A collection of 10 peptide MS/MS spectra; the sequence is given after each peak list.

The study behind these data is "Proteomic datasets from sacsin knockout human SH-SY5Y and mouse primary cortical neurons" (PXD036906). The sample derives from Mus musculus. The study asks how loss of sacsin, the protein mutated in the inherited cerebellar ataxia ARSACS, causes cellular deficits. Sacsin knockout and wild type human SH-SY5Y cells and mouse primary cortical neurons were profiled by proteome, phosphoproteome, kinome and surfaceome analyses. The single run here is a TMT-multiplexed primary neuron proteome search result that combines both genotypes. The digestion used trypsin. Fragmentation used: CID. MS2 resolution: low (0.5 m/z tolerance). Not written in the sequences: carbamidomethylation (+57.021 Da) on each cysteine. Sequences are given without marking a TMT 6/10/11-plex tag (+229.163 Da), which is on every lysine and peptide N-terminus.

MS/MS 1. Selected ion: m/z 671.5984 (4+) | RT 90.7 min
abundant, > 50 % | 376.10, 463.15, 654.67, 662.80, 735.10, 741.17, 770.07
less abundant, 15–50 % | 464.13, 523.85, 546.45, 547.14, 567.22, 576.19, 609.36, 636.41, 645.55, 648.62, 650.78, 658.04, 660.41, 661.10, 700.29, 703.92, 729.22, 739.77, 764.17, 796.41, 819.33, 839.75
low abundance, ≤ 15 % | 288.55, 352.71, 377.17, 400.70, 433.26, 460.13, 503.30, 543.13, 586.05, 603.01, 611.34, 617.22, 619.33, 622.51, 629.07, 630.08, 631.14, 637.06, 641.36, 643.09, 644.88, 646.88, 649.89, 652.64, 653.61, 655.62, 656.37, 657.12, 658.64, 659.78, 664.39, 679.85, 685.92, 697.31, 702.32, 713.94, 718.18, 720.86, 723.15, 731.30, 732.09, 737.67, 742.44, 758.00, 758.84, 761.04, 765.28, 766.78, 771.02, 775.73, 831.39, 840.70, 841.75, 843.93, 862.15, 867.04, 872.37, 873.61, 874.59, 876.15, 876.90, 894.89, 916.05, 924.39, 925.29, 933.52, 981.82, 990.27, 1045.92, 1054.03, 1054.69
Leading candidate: ETSPSSNNSSEELSSTLQLSK
ID confidence: confident, 99%
Monoisotopic mass: 2682.3601 Da; Backbone bonds with an ion: 12 of 20; Protein's organism: Mus musculus; Residues the ladder does not order: E1-T2, P4-S5, S6-N8, S10-E12, S15-L17
Fragment annotation:
- 376.10: y1+
- 377.17: y1+ 13C
- 460.13: b2+
- 463.15: y2+
- 464.13: y2+ 13C
- 523.85: b8++
- 547.14: b3+
- 576.19: y3+
- 731.30: b5+
- 739.77: b12++
- 775.73: y12++
- 796.41: b13++
- 819.33: y13++
- 839.75: b14++
- 990.27: b17++
- 1054.69: b18++

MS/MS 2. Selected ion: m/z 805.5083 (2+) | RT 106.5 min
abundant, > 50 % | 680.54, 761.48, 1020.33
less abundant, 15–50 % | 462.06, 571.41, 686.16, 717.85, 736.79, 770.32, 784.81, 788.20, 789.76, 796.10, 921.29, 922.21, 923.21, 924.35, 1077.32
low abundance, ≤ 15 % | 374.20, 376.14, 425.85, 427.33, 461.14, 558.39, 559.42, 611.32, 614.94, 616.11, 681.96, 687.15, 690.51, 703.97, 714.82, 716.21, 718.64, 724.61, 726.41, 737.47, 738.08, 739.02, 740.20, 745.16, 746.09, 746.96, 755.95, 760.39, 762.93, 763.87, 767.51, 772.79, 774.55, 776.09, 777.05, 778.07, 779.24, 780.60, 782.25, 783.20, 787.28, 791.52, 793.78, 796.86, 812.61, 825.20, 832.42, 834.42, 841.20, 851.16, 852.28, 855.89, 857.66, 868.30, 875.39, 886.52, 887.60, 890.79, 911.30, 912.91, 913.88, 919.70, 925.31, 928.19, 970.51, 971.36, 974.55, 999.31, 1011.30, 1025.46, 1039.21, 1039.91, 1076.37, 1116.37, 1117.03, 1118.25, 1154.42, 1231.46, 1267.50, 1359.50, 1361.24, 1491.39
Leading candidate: ILDDVTIPLLLR
ID confidence: probable, 90%
Monoisotopic mass: 1609.0017 Da; Backbone bonds with an ion: 6 of 11; Protein's organism: Mus musculus; Residues the ladder does not order: T6-I7, P8-R12
Fragment annotation:
- 571.41: b3+
- 611.32: y5+
- 686.16: b4+
- 687.15: b4+ 13C
- 796.10: parent-H2O++
- 825.20: y7+
- 868.30: b6-H2O+
- 924.35: y8+
- 925.31: y8+ 13C
- 971.36: a7+
- 999.31: b7+
- 1039.21: y9+
- 1154.42: y10+
- 1267.50: y11+

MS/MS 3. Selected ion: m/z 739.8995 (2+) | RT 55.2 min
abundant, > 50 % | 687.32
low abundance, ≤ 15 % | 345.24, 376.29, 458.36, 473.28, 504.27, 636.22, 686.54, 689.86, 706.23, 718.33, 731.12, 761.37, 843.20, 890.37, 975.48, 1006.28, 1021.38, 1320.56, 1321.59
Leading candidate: DIMEQEQK
ID confidence: probable, 90%
Monoisotopic mass: 1477.7852 Da; Backbone bonds with an ion: 3 of 7; Protein's organism: Mus musculus; Residues the ladder does not order: D1-E4, Q5-E6
Fragment annotation:
- 376.29: y1+
- 504.27: y2+
- 718.33: b4+
- 731.12: parent-H2O++
- 975.48: b6+

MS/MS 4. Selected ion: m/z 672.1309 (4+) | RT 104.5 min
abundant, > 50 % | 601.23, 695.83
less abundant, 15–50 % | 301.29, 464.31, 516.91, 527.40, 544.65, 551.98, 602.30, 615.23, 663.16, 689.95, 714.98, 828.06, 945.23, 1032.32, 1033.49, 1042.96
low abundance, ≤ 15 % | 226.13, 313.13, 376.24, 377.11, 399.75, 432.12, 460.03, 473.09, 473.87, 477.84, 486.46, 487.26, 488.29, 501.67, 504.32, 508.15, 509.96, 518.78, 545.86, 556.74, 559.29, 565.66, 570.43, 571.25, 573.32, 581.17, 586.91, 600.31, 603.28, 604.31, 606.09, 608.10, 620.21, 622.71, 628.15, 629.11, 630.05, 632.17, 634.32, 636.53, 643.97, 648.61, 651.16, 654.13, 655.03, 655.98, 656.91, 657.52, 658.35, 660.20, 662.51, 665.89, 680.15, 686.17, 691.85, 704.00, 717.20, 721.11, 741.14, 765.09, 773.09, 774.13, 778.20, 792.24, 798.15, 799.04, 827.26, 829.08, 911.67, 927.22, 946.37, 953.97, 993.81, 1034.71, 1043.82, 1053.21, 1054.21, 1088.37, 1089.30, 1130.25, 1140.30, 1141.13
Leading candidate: NLLDLFSPQPSPGLNYVPQK
ID confidence: confident, 99%
Monoisotopic mass: 2684.4943 Da; Backbone bonds with an ion: 5 of 19; Protein's organism: Mus musculus; Residues the ladder does not order: N1-F6, P8-Q9, P10-Y16, P18-K20
Fragment annotation:
- 301.29: y3++
- 473.09: b6++
- 601.23: y3+
- 602.30: y3+ 13C
- 714.98: y11++
- 827.26: y13++
- 927.22: b6-H2O+
- 945.23: b6+
- 946.37: b6+ 13C
- 993.81: b16++
- 1032.32: b7+
- 1033.49: b7+ 13C
- 1042.96: b17++

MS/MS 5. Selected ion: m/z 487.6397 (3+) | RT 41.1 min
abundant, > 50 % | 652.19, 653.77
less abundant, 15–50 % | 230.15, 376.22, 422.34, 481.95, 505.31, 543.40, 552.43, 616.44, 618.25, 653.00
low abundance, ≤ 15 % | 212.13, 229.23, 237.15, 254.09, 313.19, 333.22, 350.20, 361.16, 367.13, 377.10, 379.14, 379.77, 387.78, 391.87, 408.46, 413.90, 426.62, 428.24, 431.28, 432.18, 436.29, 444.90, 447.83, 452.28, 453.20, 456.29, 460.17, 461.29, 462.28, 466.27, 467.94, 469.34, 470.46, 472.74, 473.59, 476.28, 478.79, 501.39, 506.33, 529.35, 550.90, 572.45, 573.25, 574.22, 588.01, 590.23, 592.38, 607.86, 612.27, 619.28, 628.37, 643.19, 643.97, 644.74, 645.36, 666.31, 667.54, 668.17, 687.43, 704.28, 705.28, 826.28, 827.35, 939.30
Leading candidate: MVINRLEK
ID confidence: confident, 99%
Monoisotopic mass: 1459.8951 Da; Backbone bonds with an ion: 7 of 7; Residues the ladder does not order: none
Fragment annotation:
- 361.16: b1+
- 376.22: y1+
- 377.10: y1+ 13C
- 387.78: y4++
- 422.34: b5++
- 460.17: b2+
- 461.29: b2+ 13C
- 478.79: b6++
- 481.95: parent-H2O+++
- 501.39: y6++
- 505.31: y2+
- 506.33: y2+ 13C
- 543.40: b7++
- 550.90: y7++
- 573.25: b3+
- 574.22: b3+ 13C
- 618.25: y3+
- 619.28: y3+ 13C
- 687.43: b4+

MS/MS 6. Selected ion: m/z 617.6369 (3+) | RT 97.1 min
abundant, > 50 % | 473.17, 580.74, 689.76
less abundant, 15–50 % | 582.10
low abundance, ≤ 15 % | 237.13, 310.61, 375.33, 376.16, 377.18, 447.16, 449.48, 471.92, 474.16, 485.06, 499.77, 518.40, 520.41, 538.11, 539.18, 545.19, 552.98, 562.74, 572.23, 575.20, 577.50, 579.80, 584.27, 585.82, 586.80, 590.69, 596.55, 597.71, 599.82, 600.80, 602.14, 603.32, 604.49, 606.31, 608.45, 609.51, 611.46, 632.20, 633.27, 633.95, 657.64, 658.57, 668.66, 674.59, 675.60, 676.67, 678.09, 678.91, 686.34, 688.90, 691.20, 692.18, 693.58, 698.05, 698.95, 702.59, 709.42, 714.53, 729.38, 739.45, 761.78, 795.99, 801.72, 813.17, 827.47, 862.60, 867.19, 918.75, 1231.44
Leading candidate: NDYCCFAAFPK
ID confidence: probable, 90%
Monoisotopic mass: 1849.8897 Da; Backbone bonds with an ion: 5 of 10; Protein's organism: Mus musculus; Residues the ladder does not order: N1-F6
Fragment annotation:
- 310.61: y3++
- 376.16: y1+
- 377.18: y1+ 13C
- 473.17: y2+
- 474.16: y2+ 13C
- 545.19: b6++
- 580.74: b7++
- 689.76: b9++
- 691.20: y4+
- 692.18: y4+ 13C
- 729.38: b10-H2O++
- 1231.44: b8+

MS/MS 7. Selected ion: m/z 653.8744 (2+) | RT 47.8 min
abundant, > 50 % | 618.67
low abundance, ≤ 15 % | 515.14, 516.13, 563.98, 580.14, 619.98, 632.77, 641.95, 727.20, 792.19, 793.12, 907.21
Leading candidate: AVDPDFGK
ID confidence: probable, 90%
Monoisotopic mass: 1305.7334 Da; Backbone bonds with an ion: 2 of 7; Protein's organism: Mus musculus; Residues the ladder does not order: A1-D3, P4-D5, F6-K8
Fragment annotation:
- 515.14: b3+
- 516.13: b3+ 13C
- 580.14: y3+
- 727.20: b5+
- 792.19: y5+
- 793.12: y5+ 13C

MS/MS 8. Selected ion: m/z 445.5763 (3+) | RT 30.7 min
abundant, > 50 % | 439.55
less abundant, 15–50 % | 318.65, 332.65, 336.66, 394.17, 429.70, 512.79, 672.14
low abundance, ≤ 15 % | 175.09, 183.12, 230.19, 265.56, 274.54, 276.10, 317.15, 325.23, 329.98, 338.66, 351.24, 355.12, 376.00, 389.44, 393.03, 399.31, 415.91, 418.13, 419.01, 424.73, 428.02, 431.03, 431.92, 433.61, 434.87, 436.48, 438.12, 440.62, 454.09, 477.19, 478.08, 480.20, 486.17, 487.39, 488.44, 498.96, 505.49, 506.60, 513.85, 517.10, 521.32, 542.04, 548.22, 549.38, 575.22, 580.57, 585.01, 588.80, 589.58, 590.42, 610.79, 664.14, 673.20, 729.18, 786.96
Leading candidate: CDPGQATK
ID confidence: confident, 98%
Monoisotopic mass: 1333.7066 Da; Backbone bonds with an ion: 4 of 7; Protein's organism: Mus musculus; Residues the ladder does not order: C1-G4
Fragment annotation:
- 274.54: y3++
- 338.66: y4++
- 394.17: b5++
- 429.70: b6++
- 439.55: parent-H2O+++
- 480.20: b7++
- 548.22: y3+
- 549.38: y3+ 13C

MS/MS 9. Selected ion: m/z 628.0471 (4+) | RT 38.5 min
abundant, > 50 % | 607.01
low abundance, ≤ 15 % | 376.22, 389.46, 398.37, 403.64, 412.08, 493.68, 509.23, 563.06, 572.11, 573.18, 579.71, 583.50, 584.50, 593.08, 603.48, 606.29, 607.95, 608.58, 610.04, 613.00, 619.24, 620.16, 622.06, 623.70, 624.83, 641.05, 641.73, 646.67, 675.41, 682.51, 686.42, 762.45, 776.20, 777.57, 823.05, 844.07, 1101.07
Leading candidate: NVENHYCDACQLSNRFPR
ID confidence: probable, 90%
Monoisotopic mass: 2508.1590 Da; Backbone bonds with an ion: 5 of 17; Protein's organism: Mus musculus; Residues the ladder does not order: N1-E3, D8-R18
Fragment annotation:
- 412.08: b5++
- 493.68: b6++
- 572.11: b3+
- 573.18: b3+ 13C
- 608.58: y14+++
- 623.70: parent-H2O++++
- 646.67: y15+++
- 682.51: y11++
- 686.42: b4+
- 762.45: y12++
- 844.07: y13++

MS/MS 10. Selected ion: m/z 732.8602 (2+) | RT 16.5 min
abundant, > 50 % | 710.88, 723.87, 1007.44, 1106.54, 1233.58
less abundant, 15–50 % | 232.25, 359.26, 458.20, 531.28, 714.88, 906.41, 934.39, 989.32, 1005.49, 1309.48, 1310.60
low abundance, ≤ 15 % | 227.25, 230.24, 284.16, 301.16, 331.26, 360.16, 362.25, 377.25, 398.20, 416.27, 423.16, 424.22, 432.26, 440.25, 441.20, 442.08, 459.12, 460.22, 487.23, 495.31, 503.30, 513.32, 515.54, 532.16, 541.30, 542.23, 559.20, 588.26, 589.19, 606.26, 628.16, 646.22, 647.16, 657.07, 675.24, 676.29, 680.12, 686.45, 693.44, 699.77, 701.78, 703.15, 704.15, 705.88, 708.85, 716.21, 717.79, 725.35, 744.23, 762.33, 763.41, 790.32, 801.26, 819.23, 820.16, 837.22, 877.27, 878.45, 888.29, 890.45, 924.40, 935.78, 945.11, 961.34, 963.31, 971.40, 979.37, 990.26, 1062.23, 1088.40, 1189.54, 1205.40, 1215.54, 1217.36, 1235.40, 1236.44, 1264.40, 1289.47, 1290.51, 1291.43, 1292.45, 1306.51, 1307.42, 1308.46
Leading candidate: ETAGSSGSTPEGR
ID confidence: confident, 99%
Monoisotopic mass: 1463.7055 Da; Backbone bonds with an ion: 11 of 12; Protein's organism: Mus musculus; Residues the ladder does not order: P10-E11
Fragment annotation:
- 232.25: y2+
- 331.26: a1+
- 359.26: b1+
- 360.16: b1+ 13C
- 432.26: a2+
- 441.20: y4-NH3+
- 442.08: y4-NH3+ 13C
- 458.20: y4+
- 459.12: y4+ 13C
- 460.22: b2+
- 513.32: b3-H2O+
- 531.28: b3+
- 532.16: b3+ 13C
- 541.30: y5-H2O+
- 559.20: y5+
- 588.26: b4+
- 589.19: b4+ 13C
- 646.22: y6+
- 675.24: b5+
- 676.29: b5+ 13C
- 723.87: parent-H2O++
- 762.33: b6+
- 763.41: b6+ 13C
- 790.32: y8+
- 877.27: y9+
- 906.41: b8+
- 934.39: y10+
- 1005.49: y11+
- 1007.44: b9+
- 1088.40: y12-H2O+
- 1106.54: y12+
- 1215.54: b11-H2O+
- 1233.58: b11+
- 1290.51: b12+
- 1291.43: b12+ 13C